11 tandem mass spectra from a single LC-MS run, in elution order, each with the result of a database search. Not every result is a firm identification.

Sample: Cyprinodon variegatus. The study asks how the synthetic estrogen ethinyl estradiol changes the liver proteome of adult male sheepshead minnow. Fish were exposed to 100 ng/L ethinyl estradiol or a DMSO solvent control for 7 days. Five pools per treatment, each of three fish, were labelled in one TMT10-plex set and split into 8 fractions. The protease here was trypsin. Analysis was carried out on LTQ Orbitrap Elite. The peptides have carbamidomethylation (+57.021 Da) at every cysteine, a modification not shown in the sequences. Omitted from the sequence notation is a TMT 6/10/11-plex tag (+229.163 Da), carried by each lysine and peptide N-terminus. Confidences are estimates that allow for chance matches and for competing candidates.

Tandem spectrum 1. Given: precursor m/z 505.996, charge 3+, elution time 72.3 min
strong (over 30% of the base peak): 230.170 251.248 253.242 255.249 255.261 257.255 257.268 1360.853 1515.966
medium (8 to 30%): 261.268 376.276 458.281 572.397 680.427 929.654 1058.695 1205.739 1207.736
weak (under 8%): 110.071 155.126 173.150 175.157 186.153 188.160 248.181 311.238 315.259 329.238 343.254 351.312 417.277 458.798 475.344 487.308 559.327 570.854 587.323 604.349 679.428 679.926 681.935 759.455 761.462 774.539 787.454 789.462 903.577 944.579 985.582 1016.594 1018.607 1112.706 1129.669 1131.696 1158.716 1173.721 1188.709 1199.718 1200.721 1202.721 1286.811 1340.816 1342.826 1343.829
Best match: IDEKPVK
How sure: 0.90
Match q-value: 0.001 | Organism: Cyprinodon variegatus
Ion assignments: 230.170 is intact tag; 315.259 is a1; 343.254 is b1; 376.276 is y1; 458.281 is b2; 475.344 is y2; 559.327 is a3; 570.854 is b6²⁺; 572.397 is y3; 587.323 is b3; 929.654 is y4; 944.579 is b4; 1058.695 is y5; 1173.721 is y6; 1515.966 is prec

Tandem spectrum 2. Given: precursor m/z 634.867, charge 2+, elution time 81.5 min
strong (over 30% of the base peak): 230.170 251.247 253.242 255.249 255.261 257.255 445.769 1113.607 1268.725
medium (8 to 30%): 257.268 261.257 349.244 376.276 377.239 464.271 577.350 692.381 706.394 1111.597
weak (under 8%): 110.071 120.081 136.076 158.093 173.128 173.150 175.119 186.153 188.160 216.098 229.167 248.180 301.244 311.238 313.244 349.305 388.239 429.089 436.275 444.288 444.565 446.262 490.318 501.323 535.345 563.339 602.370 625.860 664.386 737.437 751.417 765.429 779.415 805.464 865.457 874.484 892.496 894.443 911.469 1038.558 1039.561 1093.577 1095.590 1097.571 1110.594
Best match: FSVESNK
How sure: 0.90
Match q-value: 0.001
Ion assignments: 120.081 is Imm-F; 230.170 is intact tag; 349.244 is a1; 376.276 is y1; 377.239 is b1; 436.275 is a2; 446.262 is b2-H2O; 464.271 is b2; 490.318 is y2; 535.345 is a3; 563.339 is b3; 577.350 is y3; 625.860 is prec-H2O²⁺; 664.386 is a4; 692.381 is b4; 706.394 is y4; 751.417 is a5; 779.415 is b5; 805.464 is y5; 874.484 is y6-H2O; 892.496 is y6; 1268.725 is prec

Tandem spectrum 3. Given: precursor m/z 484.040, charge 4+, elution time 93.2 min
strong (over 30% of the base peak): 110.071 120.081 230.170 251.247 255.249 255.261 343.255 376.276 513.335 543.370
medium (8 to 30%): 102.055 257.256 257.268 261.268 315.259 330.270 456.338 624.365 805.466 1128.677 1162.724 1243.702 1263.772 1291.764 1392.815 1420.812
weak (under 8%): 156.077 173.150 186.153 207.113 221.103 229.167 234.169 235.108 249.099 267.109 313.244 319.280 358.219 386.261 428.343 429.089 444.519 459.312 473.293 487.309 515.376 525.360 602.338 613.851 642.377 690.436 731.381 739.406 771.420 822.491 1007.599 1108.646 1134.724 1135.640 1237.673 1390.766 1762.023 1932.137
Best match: LLSFDKEEHK
How sure: 0.99
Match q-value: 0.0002 | Organism: Cyprinodon variegatus
Ion assignments: 102.055 is Imm-E; 110.071 is Imm-H; 120.081 is Imm-F; 207.113 is int(SF-CO); 230.170 is intact tag; 235.108 is int(SF); 249.099 is int(EH-H2O); 267.109 is int(EH); 315.259 is a1; 343.255 is b1; 376.276 is y1; 428.343 is a2; 456.338 is b2; 459.312 is int(KE-CO); 473.293 is int(DK); 487.309 is int(KE); 513.335 is y2; 515.376 is a3; 525.360 is b3-H2O; 543.370 is b3; 602.338 is int(DKE); 624.365 is y3-H2O; 642.377 is y3; 690.436 is b4; 731.381 is int(DKEE); 739.406 is y8²⁺; 771.420 is y4; 805.466 is b5; 1128.677 is y5; 1134.724 is a6; 1162.724 is b6; 1243.702 is y6; 1263.772 is a7; 1291.764 is b7; 1390.766 is y7; 1392.815 is a8; 1420.812 is b8

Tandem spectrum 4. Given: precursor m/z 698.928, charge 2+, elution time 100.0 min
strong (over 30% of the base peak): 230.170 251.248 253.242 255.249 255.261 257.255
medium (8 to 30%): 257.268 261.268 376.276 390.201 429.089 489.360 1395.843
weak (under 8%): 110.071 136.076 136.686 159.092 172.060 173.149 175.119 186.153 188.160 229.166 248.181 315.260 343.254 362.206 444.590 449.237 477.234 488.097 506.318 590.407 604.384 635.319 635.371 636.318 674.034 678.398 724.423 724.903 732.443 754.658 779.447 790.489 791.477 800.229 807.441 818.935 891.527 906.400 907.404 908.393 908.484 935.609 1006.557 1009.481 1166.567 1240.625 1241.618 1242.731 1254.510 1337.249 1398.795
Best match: LYTAETIK
How sure: 0.90
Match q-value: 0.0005 | Organism: Cyprinodon variegatus
Ion assignments: 136.076 is Imm-Y; 230.170 is intact tag; 315.260 is a1; 343.254 is b1; 376.276 is y1; 489.360 is y2; 506.318 is b2; 590.407 is y3; 678.398 is b4; 779.447 is a5; 790.489 is y5; 807.441 is b5; 891.527 is y6; 908.484 is b6

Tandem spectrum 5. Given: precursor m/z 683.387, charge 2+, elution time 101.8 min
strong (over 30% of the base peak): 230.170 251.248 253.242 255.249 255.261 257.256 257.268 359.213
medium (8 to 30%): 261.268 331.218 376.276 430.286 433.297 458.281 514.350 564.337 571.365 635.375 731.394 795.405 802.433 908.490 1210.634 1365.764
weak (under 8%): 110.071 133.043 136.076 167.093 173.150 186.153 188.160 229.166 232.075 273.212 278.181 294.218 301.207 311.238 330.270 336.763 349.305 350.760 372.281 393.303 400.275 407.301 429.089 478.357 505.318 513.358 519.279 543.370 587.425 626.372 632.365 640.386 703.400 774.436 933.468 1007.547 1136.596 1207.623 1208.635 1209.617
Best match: EVLCAMGK
How sure: 0.99
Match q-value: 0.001 | Organism: Cyprinodon variegatus
Ion assignments: 133.043 is Imm-C(cam); 230.170 is intact tag; 331.218 is a1; 359.213 is b1; 376.276 is y1; 430.286 is a2; 433.297 is y2; 458.281 is b2; 543.370 is a3; 564.337 is y3; 571.365 is b3; 635.375 is y4; 703.400 is a4; 731.394 is b4; 774.436 is a5; 795.405 is y5; 802.433 is b5; 908.490 is y6; 933.468 is b6; 1365.764 is prec

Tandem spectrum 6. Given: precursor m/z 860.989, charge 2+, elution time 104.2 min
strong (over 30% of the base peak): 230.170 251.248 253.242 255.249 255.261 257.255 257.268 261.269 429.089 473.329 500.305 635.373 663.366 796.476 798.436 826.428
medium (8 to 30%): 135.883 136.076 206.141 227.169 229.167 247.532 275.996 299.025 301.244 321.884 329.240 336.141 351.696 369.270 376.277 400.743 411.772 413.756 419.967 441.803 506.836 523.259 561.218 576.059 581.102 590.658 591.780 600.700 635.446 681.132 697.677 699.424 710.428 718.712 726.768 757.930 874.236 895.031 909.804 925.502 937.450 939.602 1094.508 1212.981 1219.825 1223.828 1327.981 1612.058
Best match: VGNYYVPPEPK
How sure: 0.99
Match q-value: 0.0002 | Organism: Cyprinodon variegatus
Ion assignments: 136.076 is Imm-Y; 230.170 is intact tag; 301.244 is a1; 329.240 is b1; 376.277 is y1; 473.329 is y2; 500.305 is b3; 523.259 is int(YYVP); 635.373 is a4; 663.366 is b4; 699.424 is y4; 796.476 is y5; 798.436 is a5; 826.428 is b5; 925.502 is b6

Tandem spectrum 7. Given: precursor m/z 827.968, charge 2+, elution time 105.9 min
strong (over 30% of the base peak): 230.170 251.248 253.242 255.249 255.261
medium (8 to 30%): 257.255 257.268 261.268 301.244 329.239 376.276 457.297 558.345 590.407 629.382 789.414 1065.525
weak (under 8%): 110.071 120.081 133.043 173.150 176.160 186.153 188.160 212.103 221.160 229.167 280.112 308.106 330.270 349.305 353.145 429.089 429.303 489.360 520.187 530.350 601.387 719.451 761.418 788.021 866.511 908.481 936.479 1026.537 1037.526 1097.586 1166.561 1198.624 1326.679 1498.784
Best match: VQTACFETIK
How sure: 0.99
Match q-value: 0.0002 | Organism: Cyprinodon variegatus
Ion assignments: 120.081 is Imm-F; 133.043 is Imm-C(cam); 230.170 is intact tag; 301.244 is a1; 329.239 is b1; 376.276 is y1; 429.303 is a2; 457.297 is b2; 489.360 is y2; 530.350 is a3; 558.345 is b3; 590.407 is y3; 601.387 is a4; 629.382 is b4; 719.451 is y4; 761.418 is a5; 789.414 is b5; 866.511 is y5; 908.481 is a6; 936.479 is b6; 1037.526 is a7; 1065.525 is b7; 1097.586 is y7; 1166.561 is b8; 1198.624 is y8; 1326.679 is y9

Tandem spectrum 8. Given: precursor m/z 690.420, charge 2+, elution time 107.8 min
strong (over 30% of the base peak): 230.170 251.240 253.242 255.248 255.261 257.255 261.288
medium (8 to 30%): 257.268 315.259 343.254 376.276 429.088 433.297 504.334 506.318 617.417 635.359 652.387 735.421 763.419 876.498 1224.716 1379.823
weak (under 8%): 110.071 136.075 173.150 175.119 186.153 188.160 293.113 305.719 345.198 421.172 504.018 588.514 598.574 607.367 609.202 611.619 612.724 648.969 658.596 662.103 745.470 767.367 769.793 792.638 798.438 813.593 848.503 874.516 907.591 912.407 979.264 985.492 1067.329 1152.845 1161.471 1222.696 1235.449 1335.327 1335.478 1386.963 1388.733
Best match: LYEQLAGK
How sure: 0.99
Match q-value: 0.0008 | Organism: Cyprinodon variegatus
Ion assignments: 136.075 is Imm-Y; 230.170 is intact tag; 315.259 is a1; 343.254 is b1; 376.276 is y1; 421.172 is int(YEQ); 433.297 is y2; 504.334 is y3; 506.318 is b2; 607.367 is a3; 617.417 is y4; 635.359 is b3; 735.421 is a4; 745.470 is y5; 763.419 is b4; 848.503 is a5; 874.516 is y6; 876.498 is b5; 1379.823 is prec

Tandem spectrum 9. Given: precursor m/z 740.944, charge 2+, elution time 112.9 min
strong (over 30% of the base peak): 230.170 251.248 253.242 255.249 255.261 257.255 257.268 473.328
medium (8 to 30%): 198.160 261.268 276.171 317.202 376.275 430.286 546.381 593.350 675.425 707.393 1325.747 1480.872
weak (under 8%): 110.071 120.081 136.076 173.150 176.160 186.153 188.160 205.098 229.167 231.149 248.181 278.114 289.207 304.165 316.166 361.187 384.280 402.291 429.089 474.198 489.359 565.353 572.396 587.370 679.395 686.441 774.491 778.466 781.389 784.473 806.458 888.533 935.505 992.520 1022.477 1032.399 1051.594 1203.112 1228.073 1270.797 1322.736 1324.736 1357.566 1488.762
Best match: SLYNVEGLK
How sure: 0.99
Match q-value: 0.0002 | Organism: Cyprinodon variegatus
Ion assignments: 136.076 is Imm-Y; 230.170 is intact tag; 289.207 is a1; 317.202 is b1; 376.275 is y1; 402.291 is a2; 430.286 is b2; 489.359 is y2; 546.381 is y3; 565.353 is a3; 593.350 is b3; 675.425 is y4; 679.395 is a4; 707.393 is b4; 774.491 is y5; 778.466 is a5; 806.458 is b5; 888.533 is y6; 935.505 is b6; 992.520 is b7; 1051.594 is y7; 1480.872 is prec

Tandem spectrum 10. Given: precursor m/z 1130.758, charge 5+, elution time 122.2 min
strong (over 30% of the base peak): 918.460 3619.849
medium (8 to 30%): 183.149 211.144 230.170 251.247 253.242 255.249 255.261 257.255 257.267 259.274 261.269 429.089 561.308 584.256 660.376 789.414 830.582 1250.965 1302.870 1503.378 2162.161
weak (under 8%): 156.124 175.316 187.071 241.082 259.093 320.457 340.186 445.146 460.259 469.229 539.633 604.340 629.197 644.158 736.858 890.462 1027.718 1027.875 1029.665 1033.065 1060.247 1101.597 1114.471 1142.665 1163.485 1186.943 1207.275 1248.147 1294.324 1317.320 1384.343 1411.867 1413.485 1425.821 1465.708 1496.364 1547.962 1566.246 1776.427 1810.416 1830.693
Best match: TETVEEPIEEDAEAEEPEKEATEDEAEVEEEEEDKDKPK
How sure: 0.60
Ion assignments: 183.149 is int(PI-CO); 187.071 is int(DA); 211.144 is int(PI); 230.170 is intact tag; 241.082 is int(EE-H2O); 259.093 is int(EE); 340.186 is int(EPI); 460.259 is b2; 469.229 is int(EEPI); 561.308 is b3; 584.256 is int(PIEED); 660.376 is b4; 789.414 is b5; 830.582 is y3; 890.462 is a6; 918.460 is b6; 1207.275 is y23³⁺; 1302.870 is y5; 1810.416 is y23²⁺; 2162.161 is y12; 3619.849 is y23

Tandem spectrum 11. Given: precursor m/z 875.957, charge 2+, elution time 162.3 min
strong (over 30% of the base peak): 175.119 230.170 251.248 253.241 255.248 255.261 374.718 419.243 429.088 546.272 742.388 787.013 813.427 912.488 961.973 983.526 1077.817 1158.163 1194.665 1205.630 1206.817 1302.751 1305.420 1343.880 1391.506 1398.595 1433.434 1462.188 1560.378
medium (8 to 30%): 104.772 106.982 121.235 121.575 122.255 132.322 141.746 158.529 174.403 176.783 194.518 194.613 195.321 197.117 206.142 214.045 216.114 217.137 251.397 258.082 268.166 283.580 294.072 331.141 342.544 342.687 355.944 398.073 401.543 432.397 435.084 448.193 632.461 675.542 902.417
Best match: SNDPVAVAFSDMLR
How sure: 0.99
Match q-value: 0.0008 | Organism: Cyprinodon variegatus
Ion assignments: 175.119 is y1; 230.170 is intact tag; 419.243 is y3; 546.272 is b3; 742.388 is b5; 813.427 is b6; 912.488 is b7; 983.526 is b8; 1205.630 is y11